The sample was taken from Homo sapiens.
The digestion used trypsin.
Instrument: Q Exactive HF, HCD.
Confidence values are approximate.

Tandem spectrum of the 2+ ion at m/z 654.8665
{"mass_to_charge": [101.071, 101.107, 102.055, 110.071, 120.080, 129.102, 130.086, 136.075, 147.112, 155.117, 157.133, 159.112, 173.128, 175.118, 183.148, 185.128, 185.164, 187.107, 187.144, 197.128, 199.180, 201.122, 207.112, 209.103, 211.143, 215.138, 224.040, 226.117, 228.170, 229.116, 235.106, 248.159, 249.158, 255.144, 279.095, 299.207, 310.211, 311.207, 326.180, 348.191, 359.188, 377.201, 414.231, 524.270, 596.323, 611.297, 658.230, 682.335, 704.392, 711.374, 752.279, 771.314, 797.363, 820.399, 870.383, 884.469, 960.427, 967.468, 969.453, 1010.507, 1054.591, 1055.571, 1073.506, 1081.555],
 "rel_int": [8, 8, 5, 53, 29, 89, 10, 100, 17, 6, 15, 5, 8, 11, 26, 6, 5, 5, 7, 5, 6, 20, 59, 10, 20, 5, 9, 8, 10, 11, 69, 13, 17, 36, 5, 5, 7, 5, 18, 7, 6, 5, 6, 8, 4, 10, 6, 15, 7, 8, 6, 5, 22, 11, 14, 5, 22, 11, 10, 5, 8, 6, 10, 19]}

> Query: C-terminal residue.
Valine, written V.

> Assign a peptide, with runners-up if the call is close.
KVADALTNAVAHV [almost certain, 99%]

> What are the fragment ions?
101.107,a1
110.071,Imm-H
211.143,b2-NH3
228.170,b2
255.144,y2
299.207,b3
326.180,y3
414.231,b4
596.323,b12(2+)
711.374,y7
884.469,b9
1054.591,b11
1081.555,y11

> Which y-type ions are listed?
y2, y3, y7 and y11.